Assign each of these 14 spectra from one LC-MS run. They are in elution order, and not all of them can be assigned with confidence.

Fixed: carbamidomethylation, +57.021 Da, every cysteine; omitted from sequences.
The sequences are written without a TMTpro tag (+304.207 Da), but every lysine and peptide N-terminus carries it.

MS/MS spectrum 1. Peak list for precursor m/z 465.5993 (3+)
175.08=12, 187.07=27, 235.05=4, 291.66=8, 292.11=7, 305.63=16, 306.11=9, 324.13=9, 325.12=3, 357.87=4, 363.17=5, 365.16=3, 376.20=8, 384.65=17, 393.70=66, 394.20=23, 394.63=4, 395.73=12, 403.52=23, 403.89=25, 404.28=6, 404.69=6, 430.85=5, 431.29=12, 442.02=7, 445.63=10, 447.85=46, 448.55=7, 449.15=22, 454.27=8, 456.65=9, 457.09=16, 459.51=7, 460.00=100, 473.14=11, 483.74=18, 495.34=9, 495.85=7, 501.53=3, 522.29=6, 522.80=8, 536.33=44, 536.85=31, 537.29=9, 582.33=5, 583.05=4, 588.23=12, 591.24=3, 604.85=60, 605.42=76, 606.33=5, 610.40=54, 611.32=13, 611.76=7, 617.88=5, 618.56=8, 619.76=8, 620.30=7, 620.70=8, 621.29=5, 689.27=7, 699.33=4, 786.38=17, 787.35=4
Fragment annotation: none made
Possible peptides: no peptide assigned

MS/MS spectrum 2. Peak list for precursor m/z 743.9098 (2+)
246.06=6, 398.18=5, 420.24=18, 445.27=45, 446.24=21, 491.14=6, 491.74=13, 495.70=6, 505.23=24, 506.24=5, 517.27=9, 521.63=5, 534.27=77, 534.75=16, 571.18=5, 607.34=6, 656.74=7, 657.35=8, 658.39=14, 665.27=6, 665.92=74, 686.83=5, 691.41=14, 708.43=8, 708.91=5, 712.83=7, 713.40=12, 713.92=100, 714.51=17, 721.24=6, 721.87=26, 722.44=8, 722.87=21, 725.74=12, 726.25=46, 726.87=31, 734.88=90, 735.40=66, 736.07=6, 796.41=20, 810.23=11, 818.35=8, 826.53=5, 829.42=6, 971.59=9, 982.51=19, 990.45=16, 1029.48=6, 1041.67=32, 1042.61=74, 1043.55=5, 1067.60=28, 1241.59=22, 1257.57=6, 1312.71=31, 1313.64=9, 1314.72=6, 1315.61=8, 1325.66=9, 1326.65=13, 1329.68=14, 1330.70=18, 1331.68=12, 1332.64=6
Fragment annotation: none made
Possible peptides: unassigned

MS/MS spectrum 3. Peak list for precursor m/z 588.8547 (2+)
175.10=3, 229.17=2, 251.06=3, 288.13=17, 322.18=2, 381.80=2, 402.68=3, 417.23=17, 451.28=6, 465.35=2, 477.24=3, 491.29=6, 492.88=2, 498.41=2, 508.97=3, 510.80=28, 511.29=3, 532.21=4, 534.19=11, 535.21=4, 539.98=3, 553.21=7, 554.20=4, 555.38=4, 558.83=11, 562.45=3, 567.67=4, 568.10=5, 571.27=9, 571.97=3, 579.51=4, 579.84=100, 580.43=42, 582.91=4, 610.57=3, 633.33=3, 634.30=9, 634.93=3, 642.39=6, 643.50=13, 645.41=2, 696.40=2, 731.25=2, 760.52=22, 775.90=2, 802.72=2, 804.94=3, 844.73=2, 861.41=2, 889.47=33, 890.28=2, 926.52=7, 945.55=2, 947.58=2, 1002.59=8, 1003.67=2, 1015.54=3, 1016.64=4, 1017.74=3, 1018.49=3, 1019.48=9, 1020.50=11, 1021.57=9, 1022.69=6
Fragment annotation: none made
Possible peptides: unknown

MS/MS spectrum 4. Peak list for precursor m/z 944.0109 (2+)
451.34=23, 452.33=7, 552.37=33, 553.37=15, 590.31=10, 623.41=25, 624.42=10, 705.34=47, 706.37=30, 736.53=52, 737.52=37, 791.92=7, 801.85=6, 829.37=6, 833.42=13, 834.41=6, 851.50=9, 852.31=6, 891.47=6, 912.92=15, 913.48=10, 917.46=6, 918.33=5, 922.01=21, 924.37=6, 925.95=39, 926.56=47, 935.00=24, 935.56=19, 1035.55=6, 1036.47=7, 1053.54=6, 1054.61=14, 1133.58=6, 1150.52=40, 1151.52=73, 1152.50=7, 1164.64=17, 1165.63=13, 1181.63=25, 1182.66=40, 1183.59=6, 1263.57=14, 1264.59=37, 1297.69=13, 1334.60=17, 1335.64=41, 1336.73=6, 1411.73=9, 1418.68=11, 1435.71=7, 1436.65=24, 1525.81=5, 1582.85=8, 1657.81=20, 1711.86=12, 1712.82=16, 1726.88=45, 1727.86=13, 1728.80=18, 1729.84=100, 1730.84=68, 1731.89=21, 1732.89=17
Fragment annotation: y1 (451.34), y2 (552.37), y3 (623.41), y4 (736.53), y5 (851.50), y7 (1053.54), y8 (1181.63), b3 (590.31), b4 (705.34), b5 (833.42), b7 (1035.55), b8 (1150.52), b9 (1263.57), b10 (1334.60), b11 (1435.71), y6-NH3 (935.56), y7-NH3 (1036.47), y8-NH3 (1164.64), b6-NH3 (917.46), b8-NH3 (1133.58), b11-NH3 (1418.68), y1 13C (452.33), y2 13C (553.37), y3 13C (624.42), y5 13C (852.31), y8-NH3 13C (1165.63)
Possible peptides:
* GNNDQTTDLATK at M+1, high, 90%
Modified residues: only the fixed ones | Matched intensity: 34% | Bonds covered: 8 of 11

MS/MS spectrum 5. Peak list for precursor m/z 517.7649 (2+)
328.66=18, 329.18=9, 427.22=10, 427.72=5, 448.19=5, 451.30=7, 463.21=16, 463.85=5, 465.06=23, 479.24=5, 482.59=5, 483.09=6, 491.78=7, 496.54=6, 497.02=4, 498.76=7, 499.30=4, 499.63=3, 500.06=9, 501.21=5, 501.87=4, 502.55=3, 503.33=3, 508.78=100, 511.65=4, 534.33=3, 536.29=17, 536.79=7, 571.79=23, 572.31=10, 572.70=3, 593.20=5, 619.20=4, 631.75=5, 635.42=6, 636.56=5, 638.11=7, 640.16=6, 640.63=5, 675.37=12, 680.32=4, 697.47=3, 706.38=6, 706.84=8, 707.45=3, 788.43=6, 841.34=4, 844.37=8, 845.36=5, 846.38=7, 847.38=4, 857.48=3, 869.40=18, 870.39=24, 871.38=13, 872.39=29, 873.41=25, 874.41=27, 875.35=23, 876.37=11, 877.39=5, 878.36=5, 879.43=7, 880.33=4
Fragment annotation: none made
Possible peptides: unknown

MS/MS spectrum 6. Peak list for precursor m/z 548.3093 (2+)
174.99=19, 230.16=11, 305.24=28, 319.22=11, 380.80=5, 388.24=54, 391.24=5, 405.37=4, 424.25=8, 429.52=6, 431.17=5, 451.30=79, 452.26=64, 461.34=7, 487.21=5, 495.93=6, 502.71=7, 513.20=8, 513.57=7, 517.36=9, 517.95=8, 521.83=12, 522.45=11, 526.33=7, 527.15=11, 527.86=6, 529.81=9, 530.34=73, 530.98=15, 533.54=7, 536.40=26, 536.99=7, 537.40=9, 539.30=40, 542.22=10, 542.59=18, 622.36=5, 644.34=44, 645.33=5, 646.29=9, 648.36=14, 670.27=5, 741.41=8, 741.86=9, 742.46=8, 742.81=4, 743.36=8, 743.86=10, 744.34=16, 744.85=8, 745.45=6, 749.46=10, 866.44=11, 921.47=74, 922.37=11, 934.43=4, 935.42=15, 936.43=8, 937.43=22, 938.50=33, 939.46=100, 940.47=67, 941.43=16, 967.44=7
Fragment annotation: none made
Possible peptides: no peptide assigned

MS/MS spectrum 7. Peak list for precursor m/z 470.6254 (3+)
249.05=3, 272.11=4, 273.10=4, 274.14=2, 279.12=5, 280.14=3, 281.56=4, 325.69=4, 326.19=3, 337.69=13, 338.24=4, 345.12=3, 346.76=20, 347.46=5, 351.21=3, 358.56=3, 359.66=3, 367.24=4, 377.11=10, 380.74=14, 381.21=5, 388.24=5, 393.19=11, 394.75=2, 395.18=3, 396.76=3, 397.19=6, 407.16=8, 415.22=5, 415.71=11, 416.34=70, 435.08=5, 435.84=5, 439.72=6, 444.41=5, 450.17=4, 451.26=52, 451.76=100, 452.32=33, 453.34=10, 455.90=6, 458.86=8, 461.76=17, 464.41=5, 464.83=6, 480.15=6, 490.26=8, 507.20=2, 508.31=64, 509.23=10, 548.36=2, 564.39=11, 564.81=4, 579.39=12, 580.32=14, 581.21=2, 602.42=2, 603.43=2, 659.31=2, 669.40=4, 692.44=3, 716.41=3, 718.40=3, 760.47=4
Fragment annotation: y1 (451.26), y2 (508.31), y3 (579.39), b5 (760.47), b5++ (380.74), b6++ (416.34), b7++ (451.76), b6-H2O++ (407.16), a3 (548.36), y2 13C (509.23)
Possible peptides:
* AAELAAAGK, moderate, 65%
* EQVVAAGK, very low, 5%
Different peptides fit this precursor.

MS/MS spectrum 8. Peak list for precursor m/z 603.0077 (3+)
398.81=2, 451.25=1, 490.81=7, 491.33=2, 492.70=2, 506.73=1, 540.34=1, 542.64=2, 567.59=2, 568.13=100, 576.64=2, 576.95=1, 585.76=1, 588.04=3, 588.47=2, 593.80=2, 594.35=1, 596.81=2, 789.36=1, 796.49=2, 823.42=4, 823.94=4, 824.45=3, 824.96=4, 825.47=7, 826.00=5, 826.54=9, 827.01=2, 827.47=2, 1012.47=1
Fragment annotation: none made
Possible peptides: no peptide assigned

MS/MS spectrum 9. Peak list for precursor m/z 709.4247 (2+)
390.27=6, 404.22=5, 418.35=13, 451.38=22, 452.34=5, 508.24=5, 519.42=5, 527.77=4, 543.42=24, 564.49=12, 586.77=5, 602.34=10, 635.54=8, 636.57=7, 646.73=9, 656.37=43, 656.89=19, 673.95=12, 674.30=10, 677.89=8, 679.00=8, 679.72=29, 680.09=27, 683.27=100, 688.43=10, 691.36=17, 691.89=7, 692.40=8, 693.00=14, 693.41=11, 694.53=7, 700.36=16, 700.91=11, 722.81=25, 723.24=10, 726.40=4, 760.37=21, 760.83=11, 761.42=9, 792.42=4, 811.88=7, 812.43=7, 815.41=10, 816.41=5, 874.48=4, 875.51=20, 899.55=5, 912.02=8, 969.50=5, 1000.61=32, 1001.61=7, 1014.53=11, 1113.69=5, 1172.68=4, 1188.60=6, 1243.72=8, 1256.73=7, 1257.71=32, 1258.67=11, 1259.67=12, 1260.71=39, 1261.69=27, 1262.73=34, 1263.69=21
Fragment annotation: none made
Possible peptides: none found

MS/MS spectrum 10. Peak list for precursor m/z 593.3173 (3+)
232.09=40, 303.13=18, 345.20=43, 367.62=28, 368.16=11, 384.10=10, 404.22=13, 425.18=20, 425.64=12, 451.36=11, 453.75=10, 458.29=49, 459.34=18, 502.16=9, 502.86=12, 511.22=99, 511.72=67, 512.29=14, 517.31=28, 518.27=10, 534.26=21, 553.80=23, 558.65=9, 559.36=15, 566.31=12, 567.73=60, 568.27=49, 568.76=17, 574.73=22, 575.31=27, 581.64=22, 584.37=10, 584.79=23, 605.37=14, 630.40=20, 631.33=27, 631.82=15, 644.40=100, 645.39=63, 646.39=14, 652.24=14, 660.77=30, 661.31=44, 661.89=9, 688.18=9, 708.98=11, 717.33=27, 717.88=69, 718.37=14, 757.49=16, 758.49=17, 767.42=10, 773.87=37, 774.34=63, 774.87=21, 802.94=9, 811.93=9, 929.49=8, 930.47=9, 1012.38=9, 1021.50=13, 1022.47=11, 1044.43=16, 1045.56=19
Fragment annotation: none made
Possible peptides: none found

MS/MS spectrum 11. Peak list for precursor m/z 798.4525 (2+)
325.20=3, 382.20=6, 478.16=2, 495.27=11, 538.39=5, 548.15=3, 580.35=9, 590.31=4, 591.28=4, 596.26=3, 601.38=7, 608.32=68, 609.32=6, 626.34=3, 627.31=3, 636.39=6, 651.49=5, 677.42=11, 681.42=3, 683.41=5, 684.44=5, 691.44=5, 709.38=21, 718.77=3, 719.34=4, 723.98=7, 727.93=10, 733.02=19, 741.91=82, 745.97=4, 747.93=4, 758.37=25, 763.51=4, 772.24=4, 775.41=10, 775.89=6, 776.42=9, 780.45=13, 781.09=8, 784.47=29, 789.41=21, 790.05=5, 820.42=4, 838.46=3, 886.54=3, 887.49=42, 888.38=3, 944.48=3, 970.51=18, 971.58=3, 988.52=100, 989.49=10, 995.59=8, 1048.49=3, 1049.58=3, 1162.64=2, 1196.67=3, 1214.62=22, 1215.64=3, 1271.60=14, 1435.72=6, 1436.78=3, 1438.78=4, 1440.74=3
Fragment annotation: none made
Possible peptides: not identified

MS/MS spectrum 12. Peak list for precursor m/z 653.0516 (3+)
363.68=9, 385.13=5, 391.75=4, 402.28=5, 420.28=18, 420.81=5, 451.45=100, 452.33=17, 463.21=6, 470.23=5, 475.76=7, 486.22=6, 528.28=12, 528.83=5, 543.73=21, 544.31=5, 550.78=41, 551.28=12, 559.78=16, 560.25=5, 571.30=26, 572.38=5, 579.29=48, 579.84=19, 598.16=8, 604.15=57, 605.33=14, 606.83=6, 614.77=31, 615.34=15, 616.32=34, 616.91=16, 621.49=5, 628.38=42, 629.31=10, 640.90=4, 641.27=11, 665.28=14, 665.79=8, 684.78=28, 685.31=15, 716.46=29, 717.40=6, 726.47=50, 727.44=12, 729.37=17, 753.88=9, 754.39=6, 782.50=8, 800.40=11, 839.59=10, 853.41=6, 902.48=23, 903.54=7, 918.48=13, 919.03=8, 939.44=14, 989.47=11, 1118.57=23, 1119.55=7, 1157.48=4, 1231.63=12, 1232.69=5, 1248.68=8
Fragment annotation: none made
Possible peptides: unassigned

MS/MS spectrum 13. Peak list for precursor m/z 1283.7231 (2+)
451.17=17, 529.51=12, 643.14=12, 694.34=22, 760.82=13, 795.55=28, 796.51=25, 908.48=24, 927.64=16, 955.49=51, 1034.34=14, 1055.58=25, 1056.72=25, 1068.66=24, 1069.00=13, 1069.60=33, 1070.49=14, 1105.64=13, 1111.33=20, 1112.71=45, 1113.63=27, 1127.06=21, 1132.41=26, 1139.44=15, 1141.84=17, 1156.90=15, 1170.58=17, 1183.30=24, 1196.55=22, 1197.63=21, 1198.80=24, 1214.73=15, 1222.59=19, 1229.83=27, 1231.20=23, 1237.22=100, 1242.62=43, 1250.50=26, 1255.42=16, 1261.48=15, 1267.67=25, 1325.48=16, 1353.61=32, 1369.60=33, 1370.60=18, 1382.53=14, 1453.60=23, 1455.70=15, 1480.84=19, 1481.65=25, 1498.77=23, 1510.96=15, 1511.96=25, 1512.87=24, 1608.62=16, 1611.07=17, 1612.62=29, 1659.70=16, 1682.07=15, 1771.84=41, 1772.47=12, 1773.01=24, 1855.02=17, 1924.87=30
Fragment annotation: none made
Possible peptides: no confident match

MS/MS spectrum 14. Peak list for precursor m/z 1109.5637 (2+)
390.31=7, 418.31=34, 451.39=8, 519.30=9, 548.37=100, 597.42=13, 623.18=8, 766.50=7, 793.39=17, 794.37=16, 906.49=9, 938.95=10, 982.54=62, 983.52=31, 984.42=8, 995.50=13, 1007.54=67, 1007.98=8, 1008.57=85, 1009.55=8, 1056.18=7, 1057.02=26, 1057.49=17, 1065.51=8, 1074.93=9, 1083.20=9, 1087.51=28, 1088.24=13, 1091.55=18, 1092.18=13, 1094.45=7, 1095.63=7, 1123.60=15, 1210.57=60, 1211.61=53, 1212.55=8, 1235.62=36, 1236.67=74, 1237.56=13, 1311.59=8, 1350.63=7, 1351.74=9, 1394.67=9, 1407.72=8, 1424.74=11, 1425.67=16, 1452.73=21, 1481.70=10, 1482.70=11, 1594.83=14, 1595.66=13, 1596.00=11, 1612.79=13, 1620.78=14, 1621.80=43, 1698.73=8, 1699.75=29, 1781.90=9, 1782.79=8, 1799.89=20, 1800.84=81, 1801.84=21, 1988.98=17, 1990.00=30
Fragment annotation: none made
Possible peptides: no reliable match

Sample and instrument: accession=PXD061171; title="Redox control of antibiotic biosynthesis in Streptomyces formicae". The sample is from Streptomyces formicae. The study examines how the formicamycin biosynthetic gene cluster in Streptomyces formicae is regulated by its pathway-specific regulators, including the redox-sensitive MarR-family repressor ForJ. Whole-cell proteomics compared wild type with a forJ deletion mutant grown on solid medium, using TMT16plex multiplexing with high-pH reversed-phase fractionation. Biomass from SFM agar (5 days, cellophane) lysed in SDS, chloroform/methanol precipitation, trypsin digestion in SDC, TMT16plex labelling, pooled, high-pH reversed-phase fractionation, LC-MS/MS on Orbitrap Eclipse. The sample: material: whole-cell biomass; medium: SFM agar; time: 5 days growth. Peptides were generated by digestion with trypsin. Instrument = Orbitrap Eclipse; fragmentation = CID. Fragment masses are of low resolution, good to about 0.5 m/z.